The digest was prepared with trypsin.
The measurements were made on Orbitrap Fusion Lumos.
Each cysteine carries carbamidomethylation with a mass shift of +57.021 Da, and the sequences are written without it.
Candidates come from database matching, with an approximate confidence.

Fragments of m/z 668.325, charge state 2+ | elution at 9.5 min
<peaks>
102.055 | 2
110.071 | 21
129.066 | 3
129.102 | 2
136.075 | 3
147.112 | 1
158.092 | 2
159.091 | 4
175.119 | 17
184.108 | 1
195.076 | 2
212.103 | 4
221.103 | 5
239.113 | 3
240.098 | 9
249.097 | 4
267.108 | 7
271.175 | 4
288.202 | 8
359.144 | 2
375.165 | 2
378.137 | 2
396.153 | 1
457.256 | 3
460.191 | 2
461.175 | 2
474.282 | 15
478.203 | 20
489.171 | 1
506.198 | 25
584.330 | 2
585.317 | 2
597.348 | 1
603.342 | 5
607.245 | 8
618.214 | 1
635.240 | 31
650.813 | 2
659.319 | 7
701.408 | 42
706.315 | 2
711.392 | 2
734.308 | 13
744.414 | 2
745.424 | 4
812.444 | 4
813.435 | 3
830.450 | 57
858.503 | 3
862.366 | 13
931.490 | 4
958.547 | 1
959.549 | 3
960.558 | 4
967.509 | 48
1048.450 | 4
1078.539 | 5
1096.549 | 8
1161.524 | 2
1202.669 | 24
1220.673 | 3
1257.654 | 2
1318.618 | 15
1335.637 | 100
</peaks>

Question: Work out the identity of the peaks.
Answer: 175.12 y1; 288.20 y2; 474.28 y3; 701.41 y5; 830.45 y6; 967.51 y7; 1096.55 y8; 240.10 b2; 506.20 b4; 635.24 b5; 734.31 b6; 862.37 b7; 1048.45 b8; 1161.52 b9; 158.09 y1-NH3; 271.18 y2-NH3; 457.26 y3-NH3; 584.33 y4-H2O; 585.32 y4-NH3; 812.44 y6-H2O; 1078.54 y8-H2O; 489.17 b4-NH3; 618.21 b5-NH3; 359.14 b6-NH3++; 212.10 a2; 478.20 a4; 607.25 a5; 706.32 a6; 659.32 precursor-H2O++; 1335.64 precursor; 239.11 internal EH-CO; 249.10 internal EH-H2O; 267.11 internal EH; 378.14 internal EHE-H2O; 396.15 internal EHE; 102.06 immonium E; 110.07 immonium H; 159.09 immonium W

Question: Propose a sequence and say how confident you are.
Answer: (-17.03)-QQEHEVQWLR
Posterior probability: 99%

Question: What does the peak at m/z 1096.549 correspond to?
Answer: Identity of m/z 1096.549: y8 - the last 8 residues (EHEVQWLR), charge 1+.